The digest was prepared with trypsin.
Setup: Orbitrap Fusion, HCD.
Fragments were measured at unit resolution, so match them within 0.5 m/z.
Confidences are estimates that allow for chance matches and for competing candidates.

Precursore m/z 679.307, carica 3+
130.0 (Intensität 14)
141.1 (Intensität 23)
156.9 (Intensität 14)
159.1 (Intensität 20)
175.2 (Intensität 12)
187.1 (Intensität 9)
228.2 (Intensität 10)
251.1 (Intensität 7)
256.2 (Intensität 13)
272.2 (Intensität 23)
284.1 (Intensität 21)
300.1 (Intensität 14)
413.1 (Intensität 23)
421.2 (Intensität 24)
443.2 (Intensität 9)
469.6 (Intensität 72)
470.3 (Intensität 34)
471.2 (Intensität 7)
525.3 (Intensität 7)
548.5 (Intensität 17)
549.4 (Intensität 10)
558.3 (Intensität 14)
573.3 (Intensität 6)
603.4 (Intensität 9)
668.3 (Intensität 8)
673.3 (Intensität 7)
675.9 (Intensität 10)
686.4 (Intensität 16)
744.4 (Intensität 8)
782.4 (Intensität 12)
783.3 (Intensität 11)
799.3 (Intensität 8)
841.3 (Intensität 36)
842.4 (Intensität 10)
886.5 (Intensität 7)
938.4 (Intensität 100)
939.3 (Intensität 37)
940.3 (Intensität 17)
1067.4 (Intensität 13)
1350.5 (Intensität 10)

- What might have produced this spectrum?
  LWGSGGQPWEPPADDMHR [0.99]

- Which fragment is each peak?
  175.2 is y1; 443.2 is y3; 673.3 is y5; 744.4 is y6; 841.3 is y7; 421.2 is y7++; 938.4 is y8; 469.6 is y8++; 1067.4 is y9; 1350.5 is y11; 675.9 is y11++; 300.1 is b2; 251.1 is b5++; 686.4 is b7; 525.3 is y9-H2O++; 668.3 is b7-H2O; 272.2 is a2; 558.3 is y4 or b6; 159.1 is imm W; 842.4 is y7 iso1; 939.3 is y8 iso1

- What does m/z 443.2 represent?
  m/z 443.2: y3, the last 3 residues (MHR), charge 1+.

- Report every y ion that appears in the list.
  y1, y3, y5, y6, y7, y8, y9 and y11.

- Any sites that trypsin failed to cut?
  The peptide contains none.